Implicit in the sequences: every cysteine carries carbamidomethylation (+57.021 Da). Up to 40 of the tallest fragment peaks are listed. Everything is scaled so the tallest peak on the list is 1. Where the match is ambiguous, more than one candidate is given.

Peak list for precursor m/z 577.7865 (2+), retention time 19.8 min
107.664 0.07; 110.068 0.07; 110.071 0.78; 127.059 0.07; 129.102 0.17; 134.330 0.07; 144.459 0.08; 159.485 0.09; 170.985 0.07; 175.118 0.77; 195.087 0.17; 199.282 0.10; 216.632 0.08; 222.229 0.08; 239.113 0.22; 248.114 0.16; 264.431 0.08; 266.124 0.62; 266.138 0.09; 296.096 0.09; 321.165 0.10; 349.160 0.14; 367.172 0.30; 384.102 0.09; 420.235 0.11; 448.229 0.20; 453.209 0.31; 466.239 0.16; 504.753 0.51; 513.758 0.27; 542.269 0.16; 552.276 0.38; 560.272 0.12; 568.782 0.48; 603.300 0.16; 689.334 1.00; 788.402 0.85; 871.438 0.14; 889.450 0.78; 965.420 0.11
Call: AGHTVHVYDR - 99%
Mods: none
Chemical formula: C50H75N17O15
Matched intensity: 83%
Bonds covered: 8 of 9
Protein: Kynurenine 3-monooxygenase (kmo, A5FMP6)
Position in protein: 26-35
Precursor neutral mass: 1153.558 Da
Order not shown by the fragments: Y8-D9
Ion assignments: 110.071: imm. H, 175.118: y1, 195.087: internal GH, 239.113: internal HT, 248.114: b3-H2O, 266.124: b3, 349.160: b4-H2O, 367.172: b4, 448.229: b5-H2O, 453.209: y3, 466.239: b5, 504.753: y8-H2O²⁺, 513.758: y8²⁺, 542.269: y9²⁺, 552.276: y4, 568.782: parent-H2O²⁺, 603.300: b6, 689.334: y5, 788.402: y6, 871.438: y7-H2O, 889.450: y7

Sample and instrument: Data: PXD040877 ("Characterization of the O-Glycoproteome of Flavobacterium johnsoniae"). The sample is from Flavobacterium johnsoniae UW101. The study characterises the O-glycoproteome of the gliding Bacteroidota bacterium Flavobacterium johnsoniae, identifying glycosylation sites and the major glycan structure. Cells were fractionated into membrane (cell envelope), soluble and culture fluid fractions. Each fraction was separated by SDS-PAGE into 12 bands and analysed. Experimental condition: strain: UW101; extract: SDS-PAGE gel bands, trypsin digest. Protein digestion was performed with trypsin. Data were collected on Orbitrap Fusion Lumos.